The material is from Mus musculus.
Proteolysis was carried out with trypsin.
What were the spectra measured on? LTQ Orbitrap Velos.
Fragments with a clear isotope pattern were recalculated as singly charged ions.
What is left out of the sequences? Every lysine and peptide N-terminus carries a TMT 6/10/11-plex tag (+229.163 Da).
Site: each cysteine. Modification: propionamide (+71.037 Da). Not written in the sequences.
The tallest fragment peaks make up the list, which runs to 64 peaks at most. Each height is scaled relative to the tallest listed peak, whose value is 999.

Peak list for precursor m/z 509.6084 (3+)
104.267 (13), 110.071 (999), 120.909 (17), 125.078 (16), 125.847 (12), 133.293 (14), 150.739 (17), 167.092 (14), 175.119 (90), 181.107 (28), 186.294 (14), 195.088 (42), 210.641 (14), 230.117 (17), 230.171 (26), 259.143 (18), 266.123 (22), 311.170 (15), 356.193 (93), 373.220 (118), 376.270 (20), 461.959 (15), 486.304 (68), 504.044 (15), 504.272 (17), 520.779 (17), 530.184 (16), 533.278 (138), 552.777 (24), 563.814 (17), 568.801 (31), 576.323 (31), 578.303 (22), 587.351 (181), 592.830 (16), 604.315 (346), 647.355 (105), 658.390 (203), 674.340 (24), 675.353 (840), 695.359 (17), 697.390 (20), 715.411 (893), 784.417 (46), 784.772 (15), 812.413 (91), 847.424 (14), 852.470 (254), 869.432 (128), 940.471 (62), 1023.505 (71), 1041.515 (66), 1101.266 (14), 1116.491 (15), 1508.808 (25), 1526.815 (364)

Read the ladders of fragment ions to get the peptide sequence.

The precursor at m/z 509.6084, charge 3+, has a neutral mass of 1525.803 Da.

With water plus a proton (19.018) as the starting point, the y ladder from the C-terminus reads:
y1 175.119: +156.101 = R
y3 373.220: +198.101 = a gap, perhaps P + T
y4 486.304: +113.084 = L/I
y5 587.351: +101.047 = T
y6 658.390: +71.039 = A
y7 715.411: +57.021 = G
y8 852.470: +137.059 = H
Remainder from the last y ion to MH+: 674.34 = an open gap

The b series goes from the N-terminus, and its starting value is a proton (1.007):
b? 533.278: +532.271 = a gap, perhaps C(+71.04) + E, after taking off the terminal +229.16
b? 604.315: +71.037 = A
b? 675.353: +71.038 = A
b? 812.413: +137.060 = H
b? 869.432: +57.019 = G
b? 940.471: +71.039 = A
b? 1041.515: +101.044 = T

These steps get as far as <gap 532.271>AAHGATL<gap 198.101>R, leaving the gaps open. I and L are not distinguished.

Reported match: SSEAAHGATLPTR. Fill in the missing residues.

(+229.16)-SSE accounts for the 532.271 gap (calc. 532.270).
PT accounts for the 198.101 gap (calc. 198.100).
Peptide mass: 1525.805 Da (calculated).

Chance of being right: 99%
Annotation:
110.07  immonium H
167.09  int. HG-28
175.12  y1
195.09  int. HG
230.17  whole tag
259.14  y2-17
266.12  int. AHG
356.19  y3-17
373.22  y3
486.30  y4
533.28  b3
568.80  b10-18^2
576.32  a4
587.35  y5
604.32  b4
647.36  a5
658.39  y6
675.35  b5
715.41  y7
784.42  a6
812.41  b6
852.47  y8
869.43  b7
940.47  b8
1023.51  b9-18
1041.52  b9
1526.82  precursor